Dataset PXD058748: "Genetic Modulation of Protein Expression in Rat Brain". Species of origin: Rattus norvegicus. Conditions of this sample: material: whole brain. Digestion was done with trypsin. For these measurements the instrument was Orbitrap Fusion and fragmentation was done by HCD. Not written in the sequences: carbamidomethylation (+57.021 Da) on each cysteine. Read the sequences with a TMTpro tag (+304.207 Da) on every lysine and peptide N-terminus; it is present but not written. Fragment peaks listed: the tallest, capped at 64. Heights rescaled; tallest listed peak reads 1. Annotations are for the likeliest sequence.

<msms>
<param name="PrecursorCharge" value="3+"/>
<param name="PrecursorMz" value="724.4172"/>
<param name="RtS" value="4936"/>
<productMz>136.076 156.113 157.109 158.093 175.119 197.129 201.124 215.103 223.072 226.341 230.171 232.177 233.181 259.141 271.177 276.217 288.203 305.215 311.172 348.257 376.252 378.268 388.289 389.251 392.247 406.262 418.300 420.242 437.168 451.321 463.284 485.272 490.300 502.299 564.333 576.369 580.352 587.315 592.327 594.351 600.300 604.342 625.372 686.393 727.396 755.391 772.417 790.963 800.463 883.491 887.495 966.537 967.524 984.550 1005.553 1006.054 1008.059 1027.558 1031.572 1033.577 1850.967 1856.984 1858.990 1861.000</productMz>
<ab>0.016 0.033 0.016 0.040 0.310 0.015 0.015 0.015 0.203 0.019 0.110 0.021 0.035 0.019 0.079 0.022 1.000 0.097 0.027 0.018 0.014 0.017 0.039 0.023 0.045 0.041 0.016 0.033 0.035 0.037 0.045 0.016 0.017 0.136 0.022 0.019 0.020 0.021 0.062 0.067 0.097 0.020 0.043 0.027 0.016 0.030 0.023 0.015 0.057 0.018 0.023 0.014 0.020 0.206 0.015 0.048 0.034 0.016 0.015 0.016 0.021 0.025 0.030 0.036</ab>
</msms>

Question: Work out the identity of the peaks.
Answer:
ion	m/z
y1 +R	175.119
y3 +LT	389.251
y4 +T	490.300
y5 +N	604.342
y7 +PV	800.463
y8 +S	887.495
y9 +P	984.550
y13^2+	883.491
b1 +T	406.262
b2 +G	463.284
b3 +E	592.327
b4 +Y	755.391
b5^2+ +K	594.351
b7^2+ +PS	686.393
y1-H2O	157.109
y1-NH3	158.093
y2-NH3	259.141
y5-NH3	587.315
y9-H2O	966.537
y9-NH3	967.524
a1	378.268
a3	564.333
a4	727.396
internal PVN	311.172
immonium Y	136.076
intact tag	305.215

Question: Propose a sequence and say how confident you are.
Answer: {"TGEYKPSPVNTLTR": "very high"}

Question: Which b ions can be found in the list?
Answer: b1, b2, b3, b4, b5 and b7.

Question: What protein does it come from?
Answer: Protocadherin 7 (Pcdh7, A0A8I6AB03), residues 1257 to 1270.